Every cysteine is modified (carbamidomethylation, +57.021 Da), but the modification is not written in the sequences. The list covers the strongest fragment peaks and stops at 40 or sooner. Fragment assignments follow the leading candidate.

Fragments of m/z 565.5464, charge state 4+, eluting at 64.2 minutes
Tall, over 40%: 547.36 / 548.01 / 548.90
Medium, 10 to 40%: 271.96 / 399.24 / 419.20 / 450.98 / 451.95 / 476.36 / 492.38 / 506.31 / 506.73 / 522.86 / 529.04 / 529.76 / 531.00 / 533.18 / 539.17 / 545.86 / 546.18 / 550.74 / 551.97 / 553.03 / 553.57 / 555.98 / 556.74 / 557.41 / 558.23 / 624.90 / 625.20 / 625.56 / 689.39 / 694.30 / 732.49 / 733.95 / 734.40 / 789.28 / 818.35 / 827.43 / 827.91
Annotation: 271.96 y_2 +PR | 419.20 y_3 +F | 476.36 y_4 +G | 694.30 y_6 +SM | 624.90 y_11++ | 789.28 y_14++ +DDV | 399.24 b_8++ | 506.31 b_10++ +DV | 733.95 b_14++
Peptide candidates:
- SGNRAPVDDVIDKVVSMGFPR, 90%
Mods: none | Formula: C97H159N29O31S | Explained intensity: 21% | Backbone bonds with an ion: 8 of 20 | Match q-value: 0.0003 | Order taken from the database: S1-V7, D9-V10, I11-V14, S16-M17, P20-R21

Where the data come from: The sample material stems from Arabidopsis thaliana. Sample conditions: strain: Col-0; material: seedlings; time: 12 days growth; extract: Strep-Tactin affinity purification of TST-AGO1 complexes. Digestion protease: trypsin. Instrument used: Orbitrap Fusion. Fragmentation used: CID. Low-resolution MS/MS; allow 0.5 m/z on fragment masses.